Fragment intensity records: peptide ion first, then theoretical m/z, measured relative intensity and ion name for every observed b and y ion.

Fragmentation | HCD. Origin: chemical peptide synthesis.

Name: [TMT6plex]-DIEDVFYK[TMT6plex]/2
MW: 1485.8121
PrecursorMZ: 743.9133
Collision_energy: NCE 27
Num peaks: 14
345.20 39 b1
376.28 36 y1
458.28 20 b2
539.34 29 y2
587.32 25 b3
686.41 41 y3
702.35 100 b4
785.48 75 y4
801.42 36 b5
900.50 22 y5
948.49 25 b6
1029.55 22 y6
1111.55 18 b7
1142.63 21 y7

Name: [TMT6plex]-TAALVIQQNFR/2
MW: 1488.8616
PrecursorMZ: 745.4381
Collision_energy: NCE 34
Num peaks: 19
175.12 42 y1
322.19 11 y2
331.22 59 b1
402.26 44 b2
436.23 9 y3
473.29 62 b3
564.29 9 y4
586.38 78 b4
685.44 100 b5
692.35 17 y5
798.53 43 b6
805.43 34 y6
904.50 32 y7
926.59 17 b7
1017.58 25 y8
1054.65 5 b8
1088.62 27 y9
1159.66 33 y10
1168.69 4 b9

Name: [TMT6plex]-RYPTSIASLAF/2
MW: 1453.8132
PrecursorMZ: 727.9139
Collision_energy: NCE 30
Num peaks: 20
166.09 14 y1
237.12 22 y2
350.21 2 y3
386.27 6 b1
417.74 4 b5++
437.24 1 y4
474.28 10 b6++
509.80 26 b7++
549.33 3 b2
553.31 96 b8++
609.86 88 b9++
645.37 100 b10++
646.39 30 b3
747.44 1 b4
834.47 2 b5
947.55 3 b6
1018.59 6 b7
1105.62 11 b8
1218.70 5 b9
1289.74 2 b10

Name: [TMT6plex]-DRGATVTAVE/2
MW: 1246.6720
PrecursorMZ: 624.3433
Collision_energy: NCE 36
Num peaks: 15
148.06 13 y1
247.13 18 y2
345.20 3 b1
365.71 4 b5++
415.24 9 b6++
465.76 51 b7++
501.28 100 b8++
550.82 37 b9++
629.36 1 b4
730.40 2 b5
829.47 4 b6
903.49 2 y9
930.52 8 b7
1001.56 22 b8
1100.63 2 b9

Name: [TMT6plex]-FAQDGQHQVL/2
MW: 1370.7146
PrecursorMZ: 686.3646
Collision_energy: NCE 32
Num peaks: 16
132.10 3 y1
231.17 1 y2
359.23 2 y3
377.24 3 b1
448.28 2 b2
496.29 6 y4
498.25 3 y9++
507.25 40 b7++
571.28 100 b8++
576.33 3 b3
620.82 31 b9++
681.37 2 y6
691.36 18 b4
748.38 4 b5
876.44 30 b6
1013.50 9 b7

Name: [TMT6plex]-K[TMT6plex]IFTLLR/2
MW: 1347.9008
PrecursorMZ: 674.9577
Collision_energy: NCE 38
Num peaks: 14
175.12 100 y1
288.20 10 y2
401.29 6 y3
474.82 36 b4++
502.33 4 y4
531.36 35 b5++
587.43 17 b1
587.90 16 b6++
649.40 6 y5
700.51 6 b2
762.49 7 y6
847.58 5 b3
948.63 10 b4
1061.71 10 b5

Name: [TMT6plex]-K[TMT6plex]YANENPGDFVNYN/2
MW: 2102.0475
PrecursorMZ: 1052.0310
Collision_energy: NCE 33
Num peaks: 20
133.06 1 y1
296.12 6 y2
410.17 2 y3
587.43 10 b1
638.36 4 b7++
666.87 6 b8++
724.38 100 b9++
750.49 4 b2
797.92 46 b10++
821.53 4 b3
847.45 22 b11++
904.47 23 b12++
925.41 5 y8
935.57 5 b4
986.00 5 b13++
1064.61 10 b5
1178.66 30 b6
1332.73 2 b8
1447.76 7 b9
1594.83 2 b10

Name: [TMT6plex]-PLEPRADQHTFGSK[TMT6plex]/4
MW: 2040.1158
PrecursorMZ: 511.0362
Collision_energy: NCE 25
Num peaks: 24
334.20 3 y4++
376.28 9 y1
384.73 7 y5++
425.23 22 b9+++
440.31 1 b2
453.26 13 y6++
458.92 60 b10+++
459.25 40 y10+++
463.31 12 y2
491.60 100 y11+++
504.79 50 b7++
507.94 10 b11+++
517.29 15 y7++
520.33 60 y3
526.95 9 b12+++
555.96 1 b13+++
568.82 19 b8++
569.35 75 b3
610.32 1 y9++
637.35 38 b9++
667.40 49 y4
687.87 6 b10++
688.37 4 y10++
768.45 9 y5

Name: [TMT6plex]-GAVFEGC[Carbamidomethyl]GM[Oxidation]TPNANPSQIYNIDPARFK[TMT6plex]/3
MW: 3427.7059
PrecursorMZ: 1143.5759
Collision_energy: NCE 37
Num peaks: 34
120.08 1 imm(F)
287.19 7 b1
340.23 2 y3++
358.23 21 b2
376.28 11 y1
424.27 100 y5++
457.30 32 b3
481.78 2 y6++
523.34 7 y2
595.35 2 y8++
604.37 21 b4
676.88 3 y9++
679.45 1 y3
733.41 27 b5
750.48 1 y4
790.43 11 b6
797.45 3 y11++
847.54 83 y5
889.49 18 y13++
946.52 5 y14++
950.46 11 b7
962.56 7 y6
982.03 2 y15++
1007.48 15 b8
1075.65 3 y7
1087.58 6 y17++
1154.52 6 b9
1189.69 5 y8
1255.56 7 b10
1352.75 8 y9
1465.84 3 y10
1593.90 2 y11
1680.93 2 y12
1777.98 4 y13